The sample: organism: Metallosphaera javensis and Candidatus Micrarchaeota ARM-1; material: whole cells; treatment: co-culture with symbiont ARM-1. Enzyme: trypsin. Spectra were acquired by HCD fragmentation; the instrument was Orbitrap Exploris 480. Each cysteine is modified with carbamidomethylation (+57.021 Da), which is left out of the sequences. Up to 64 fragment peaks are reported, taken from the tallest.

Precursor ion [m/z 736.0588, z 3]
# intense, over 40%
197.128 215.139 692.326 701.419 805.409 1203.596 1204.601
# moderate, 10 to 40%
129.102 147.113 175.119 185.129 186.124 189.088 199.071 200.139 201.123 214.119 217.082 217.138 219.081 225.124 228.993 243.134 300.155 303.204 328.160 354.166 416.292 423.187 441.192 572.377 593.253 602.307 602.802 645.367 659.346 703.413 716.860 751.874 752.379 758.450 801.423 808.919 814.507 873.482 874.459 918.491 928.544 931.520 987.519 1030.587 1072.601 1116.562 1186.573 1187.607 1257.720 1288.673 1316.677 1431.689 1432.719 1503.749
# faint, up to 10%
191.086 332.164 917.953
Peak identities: y1-H2O+ = 129.102; y1+ = 147.113; b2+ = 186.124; internal-LEG = 300.155; y3+ = 303.204; y4+ = 416.292; y6+ = 572.377; b5+ = 593.253; b6+ = 692.326; y7+ = 701.419; b7+ = 805.409; y8+ = 814.507; b8+ = 918.491; y9+ = 928.544; y11+ = 1072.601; b10-H2O+ = 1116.562; y13+ = 1288.673
Putative peptide: KGDEYVIITDGSNLEGVLGVK
Confidence: 0.99
PTMs: none; Molecular formula: C97H160N24O34; Theoretical neutral mass: 2205.1529 Da; Share of listed intensity explained: 31%; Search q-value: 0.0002